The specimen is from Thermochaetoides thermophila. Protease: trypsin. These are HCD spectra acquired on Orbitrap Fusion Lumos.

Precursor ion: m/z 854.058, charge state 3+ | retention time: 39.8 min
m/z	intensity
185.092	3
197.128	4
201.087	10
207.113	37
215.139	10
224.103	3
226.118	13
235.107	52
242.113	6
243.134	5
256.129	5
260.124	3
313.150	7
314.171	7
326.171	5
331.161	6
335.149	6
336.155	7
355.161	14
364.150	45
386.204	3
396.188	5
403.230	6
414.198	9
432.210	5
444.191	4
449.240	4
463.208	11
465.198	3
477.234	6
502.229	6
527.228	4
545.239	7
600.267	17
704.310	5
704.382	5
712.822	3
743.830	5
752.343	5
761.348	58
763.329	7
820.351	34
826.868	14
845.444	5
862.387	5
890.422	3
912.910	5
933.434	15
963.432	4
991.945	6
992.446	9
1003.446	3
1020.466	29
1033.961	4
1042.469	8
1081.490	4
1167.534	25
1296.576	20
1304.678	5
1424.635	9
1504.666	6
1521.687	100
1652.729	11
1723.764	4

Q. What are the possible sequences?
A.
1. YAELTGTTAMPQEFSLGYHQC(cam)R	firm

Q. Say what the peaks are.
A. internal LT-18 (197.13), internal AE (201.09), a(2) (207.11), internal LT (215.14), internal PQ (226.12), b(2) (235.11), internal TGT-18 (242.11), internal EL (243.13), internal TGT (260.12), internal AEL (314.17), internal GTTA (331.16), y(2) (335.15), a(3) (336.16), internal PQE (355.16), b(3) (364.15), a(4) (449.24), y(3) (463.21), b(4) (477.23), y(8)-17^2 (502.23), y(4) (600.27), y(11)-17^2 (704.31), y(11)^2 (712.82), y(12)-18^2 (752.34), y(12)^2 (761.35), y(5) (763.33), y(6) (820.35), y(13)^2 (826.87), y(14)^2 (862.39), b(9)-18 (890.42), y(15)^2 (912.91), y(7) (933.43), y(16)^2 (963.43), y(17)^2 (991.95), y(17)^2 M+1 (992.45), y(8)-17 (1003.45), y(8) (1020.47), y(18)-17^2 (1033.96), y(18)^2 (1042.47), y(9) (1167.53), y(10) (1296.58), y(11) (1424.64), y(12)-17 (1504.67), y(12) (1521.69), y(13) (1652.73), y(14) (1723.76)

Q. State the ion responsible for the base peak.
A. At m/z 1521.687 the ion is y(12), which denotes the last 12 residues (PQEFSLGYHQCR), charge 1+.